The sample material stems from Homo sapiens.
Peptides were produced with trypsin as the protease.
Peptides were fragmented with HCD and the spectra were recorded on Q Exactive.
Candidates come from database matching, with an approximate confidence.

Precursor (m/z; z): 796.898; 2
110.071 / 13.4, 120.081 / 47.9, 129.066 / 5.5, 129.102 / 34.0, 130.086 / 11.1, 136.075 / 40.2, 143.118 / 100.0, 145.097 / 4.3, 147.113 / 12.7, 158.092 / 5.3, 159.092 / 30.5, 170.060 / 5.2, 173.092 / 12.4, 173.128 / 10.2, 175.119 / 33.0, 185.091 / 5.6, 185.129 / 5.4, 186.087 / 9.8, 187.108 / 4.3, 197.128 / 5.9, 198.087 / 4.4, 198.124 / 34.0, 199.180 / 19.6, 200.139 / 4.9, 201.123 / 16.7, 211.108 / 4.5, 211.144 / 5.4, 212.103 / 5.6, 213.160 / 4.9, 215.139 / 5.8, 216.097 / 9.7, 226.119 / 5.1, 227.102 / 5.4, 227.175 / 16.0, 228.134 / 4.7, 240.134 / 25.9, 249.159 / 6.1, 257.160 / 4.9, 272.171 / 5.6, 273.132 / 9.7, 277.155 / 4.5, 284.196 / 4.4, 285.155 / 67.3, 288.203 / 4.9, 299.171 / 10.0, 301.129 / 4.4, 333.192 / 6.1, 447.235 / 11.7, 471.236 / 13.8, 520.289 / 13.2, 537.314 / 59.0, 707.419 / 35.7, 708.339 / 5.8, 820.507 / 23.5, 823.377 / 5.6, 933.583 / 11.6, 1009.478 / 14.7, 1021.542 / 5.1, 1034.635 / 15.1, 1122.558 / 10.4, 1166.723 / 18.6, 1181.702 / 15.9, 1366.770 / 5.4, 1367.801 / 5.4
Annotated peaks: 120.081 is immonium F, 129.102 is y1-H2O, 130.086 is y1-NH3, 143.118 is a1, 147.113 is y1, 159.092 is immonium W, 257.160 is a2, 285.155 is b2, 333.192 is y2, 447.235 is y3, 471.236 is b3, 823.377 is y6, 1009.478 is y8, 1122.558 is y9
Interpretation: (+57.02)-LNWLSVDFNNWK
Certainty: 70%
Observed mass: 1591.781 Da